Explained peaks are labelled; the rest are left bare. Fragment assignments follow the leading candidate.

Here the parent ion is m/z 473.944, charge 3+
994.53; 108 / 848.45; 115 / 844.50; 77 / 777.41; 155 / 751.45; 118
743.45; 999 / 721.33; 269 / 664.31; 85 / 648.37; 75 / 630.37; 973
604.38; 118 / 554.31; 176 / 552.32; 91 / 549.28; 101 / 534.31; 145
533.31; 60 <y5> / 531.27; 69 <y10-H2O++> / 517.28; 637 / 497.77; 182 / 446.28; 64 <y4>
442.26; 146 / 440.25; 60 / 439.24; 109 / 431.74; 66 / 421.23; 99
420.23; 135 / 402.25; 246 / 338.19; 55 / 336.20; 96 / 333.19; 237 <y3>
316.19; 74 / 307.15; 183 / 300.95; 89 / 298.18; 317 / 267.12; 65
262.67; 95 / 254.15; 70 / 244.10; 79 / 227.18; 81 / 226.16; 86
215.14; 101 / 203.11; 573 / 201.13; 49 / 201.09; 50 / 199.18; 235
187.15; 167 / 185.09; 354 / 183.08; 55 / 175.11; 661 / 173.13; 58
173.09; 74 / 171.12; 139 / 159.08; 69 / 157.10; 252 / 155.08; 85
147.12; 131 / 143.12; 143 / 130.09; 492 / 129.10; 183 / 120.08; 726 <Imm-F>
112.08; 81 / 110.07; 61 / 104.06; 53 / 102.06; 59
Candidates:
1) KLVLFDGNSLASR	0.90
Modified residues: none
Theoretical neutral mass: 1418.7882 Da
Share of listed intensity explained: 10%
Backbone bonds with an ion: 3 of 12
Protein match: DNA polymerase I (polA, A0A1D2LXK9)
Taxon: Brochothrix thermosphacta
Measured neutral mass: 1418.810 Da

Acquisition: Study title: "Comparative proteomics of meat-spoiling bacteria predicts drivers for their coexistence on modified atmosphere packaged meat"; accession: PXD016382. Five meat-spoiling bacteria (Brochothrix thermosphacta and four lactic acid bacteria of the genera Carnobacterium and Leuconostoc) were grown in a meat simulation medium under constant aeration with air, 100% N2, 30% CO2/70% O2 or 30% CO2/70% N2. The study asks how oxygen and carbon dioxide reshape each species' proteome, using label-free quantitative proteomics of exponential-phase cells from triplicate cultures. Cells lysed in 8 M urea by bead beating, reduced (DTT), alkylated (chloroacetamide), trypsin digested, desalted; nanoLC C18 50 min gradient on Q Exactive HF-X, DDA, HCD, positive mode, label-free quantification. Experimental condition: material: bacterial cells; medium: meat simulation medium; time: exponential growth phase. The enzyme used for digestion was trypsin. The instrument was Q Exactive HF-X, and the fragmentation method was HCD.